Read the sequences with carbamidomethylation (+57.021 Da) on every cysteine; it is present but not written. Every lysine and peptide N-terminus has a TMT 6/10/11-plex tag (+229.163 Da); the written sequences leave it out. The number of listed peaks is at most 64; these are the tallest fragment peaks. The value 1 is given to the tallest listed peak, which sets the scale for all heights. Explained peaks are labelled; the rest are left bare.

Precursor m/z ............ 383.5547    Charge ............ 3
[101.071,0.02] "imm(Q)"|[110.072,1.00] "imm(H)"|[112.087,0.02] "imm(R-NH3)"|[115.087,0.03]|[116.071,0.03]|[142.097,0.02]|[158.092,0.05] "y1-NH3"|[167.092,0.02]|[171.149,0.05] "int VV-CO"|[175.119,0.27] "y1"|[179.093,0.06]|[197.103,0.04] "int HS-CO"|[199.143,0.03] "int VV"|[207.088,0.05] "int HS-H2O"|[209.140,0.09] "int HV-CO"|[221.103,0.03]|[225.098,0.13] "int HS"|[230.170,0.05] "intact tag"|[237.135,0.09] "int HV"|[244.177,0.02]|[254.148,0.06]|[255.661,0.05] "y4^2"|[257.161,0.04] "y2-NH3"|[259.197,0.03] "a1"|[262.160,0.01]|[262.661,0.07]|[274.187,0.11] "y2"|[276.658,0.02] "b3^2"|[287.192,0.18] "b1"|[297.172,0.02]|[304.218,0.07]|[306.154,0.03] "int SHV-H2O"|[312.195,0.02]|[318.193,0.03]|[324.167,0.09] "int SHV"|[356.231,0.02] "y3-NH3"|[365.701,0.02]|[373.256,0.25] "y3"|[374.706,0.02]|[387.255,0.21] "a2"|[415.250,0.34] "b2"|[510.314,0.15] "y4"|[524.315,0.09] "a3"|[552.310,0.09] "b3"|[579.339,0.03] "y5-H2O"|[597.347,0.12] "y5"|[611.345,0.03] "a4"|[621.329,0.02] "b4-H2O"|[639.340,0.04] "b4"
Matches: {"GQHSHVVR": "confident"}
Modified residues: only the fixed ones
Chemical formula: C46[13C]4H82N17[15N]O13
Precursor error: +0.8 ppm
Backbone bonds with an ion: 7 of 7
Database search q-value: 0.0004
Protein match: Wee1-like protein kinase (WEE1, P30291)
Protein positions: 354-361
Species: Homo sapiens
Residues whose order the peaks leave open: none

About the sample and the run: The sample comes from Homo sapiens. Sample conditions: material: lysate mix of HEK293, K-562, HepG2 cells and placenta; method: kinobeads pull-down, TMT labelled. Digestion of the proteins employed trypsin.